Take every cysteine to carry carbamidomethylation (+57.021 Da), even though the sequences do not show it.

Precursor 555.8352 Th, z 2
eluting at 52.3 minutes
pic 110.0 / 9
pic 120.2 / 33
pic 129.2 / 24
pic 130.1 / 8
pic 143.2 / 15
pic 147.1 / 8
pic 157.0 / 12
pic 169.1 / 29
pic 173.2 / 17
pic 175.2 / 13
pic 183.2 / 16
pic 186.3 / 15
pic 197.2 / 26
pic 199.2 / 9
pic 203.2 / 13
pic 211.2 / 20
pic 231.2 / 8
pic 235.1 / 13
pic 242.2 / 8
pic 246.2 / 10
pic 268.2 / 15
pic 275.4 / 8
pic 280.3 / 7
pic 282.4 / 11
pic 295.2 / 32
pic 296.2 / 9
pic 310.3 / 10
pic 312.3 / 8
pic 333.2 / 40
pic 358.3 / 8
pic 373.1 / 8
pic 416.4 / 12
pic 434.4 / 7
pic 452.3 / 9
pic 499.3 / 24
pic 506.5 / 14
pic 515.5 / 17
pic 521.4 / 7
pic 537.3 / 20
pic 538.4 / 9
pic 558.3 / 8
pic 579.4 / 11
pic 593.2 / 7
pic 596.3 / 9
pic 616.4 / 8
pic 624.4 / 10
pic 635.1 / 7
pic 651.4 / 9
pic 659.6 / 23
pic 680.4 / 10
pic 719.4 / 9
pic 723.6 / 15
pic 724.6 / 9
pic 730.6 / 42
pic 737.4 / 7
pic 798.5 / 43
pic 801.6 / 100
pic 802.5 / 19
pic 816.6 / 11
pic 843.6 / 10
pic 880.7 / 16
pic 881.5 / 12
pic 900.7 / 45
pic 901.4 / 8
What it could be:
#1 IPVAAGSVGLAR (confidence 0.99)
Modified residues: none | Molecular formula: C49H87N15O14 | Monoisotopic mass: 1109.6557 Da | Matched intensity: 35% | Bonds covered: 8 of 11 | Protein: Acyl-CoA dehydrogenase (DR_1318, Q9RUR4) | Organism: Deinococcus radiodurans | Observed mass: 1109.656 Da | Stretches of unproven order: I1-P2, G6-S7, G9-L10
Marked peaks: y_1 = 175.2 | y_2 = 246.2 | y_4 = 416.4 | y_5 = 515.5 | y_7 = 659.6 | y_8 = 730.6 | y_9 = 801.6 | y_10 = 900.7 | b_2 = 211.2 | b_3 = 310.3 | b_5 = 452.3 | b_7 = 596.3 | b_5-H2O = 434.4 | a_2 = 183.2 | a_3 = 282.4 | y_9 iso1 = 802.5

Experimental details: The peptides result from digestion with trypsin. Peptides were fragmented with HCD. Fragment m/z values are accurate only to about 0.5.